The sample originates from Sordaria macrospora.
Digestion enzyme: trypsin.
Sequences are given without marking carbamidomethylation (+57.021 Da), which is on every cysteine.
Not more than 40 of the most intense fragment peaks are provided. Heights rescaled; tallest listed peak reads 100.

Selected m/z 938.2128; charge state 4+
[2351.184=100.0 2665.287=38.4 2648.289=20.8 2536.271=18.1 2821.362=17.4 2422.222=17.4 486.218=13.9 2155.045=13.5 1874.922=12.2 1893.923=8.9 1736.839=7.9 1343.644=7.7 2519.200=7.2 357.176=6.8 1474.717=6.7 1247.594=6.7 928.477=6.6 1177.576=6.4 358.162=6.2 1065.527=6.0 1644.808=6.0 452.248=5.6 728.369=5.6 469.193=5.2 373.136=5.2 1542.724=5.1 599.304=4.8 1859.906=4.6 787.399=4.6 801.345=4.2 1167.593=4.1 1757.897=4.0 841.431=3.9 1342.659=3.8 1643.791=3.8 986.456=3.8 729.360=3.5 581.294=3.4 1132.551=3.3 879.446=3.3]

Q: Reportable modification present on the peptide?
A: None to report.

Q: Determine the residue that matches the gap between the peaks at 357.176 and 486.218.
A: That is a gap of 129.042, so it matches glutamate (E) (residue mass 129.043).

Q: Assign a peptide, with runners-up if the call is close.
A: IQDELSDQGVENAPVNFHLTSIYNHSIFEAFSK
Chance of being right: 0.99

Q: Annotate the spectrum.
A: 357.176 = b3, 358.162 = internal-DEL, 373.136 = internal-QDE, 452.248 = y4, 469.193 = b4-NH3, 486.218 = b4, 581.294 = y5, 599.304 = b5, 728.369 = y6, 841.431 = y7, 928.477 = y8, 986.456 = b9, 1065.527 = y9, 1167.593 = y20-NH3^2, 1342.659 = y11, 1643.791 = y14, 1644.808 = y14 iso1, 1893.923 = y16, 2155.045 = y18, 2351.184 = y20, 2422.222 = y21, 2519.200 = y22-NH3, 2536.271 = y22, 2648.289 = y23-NH3, 2665.287 = y23, 2821.362 = y25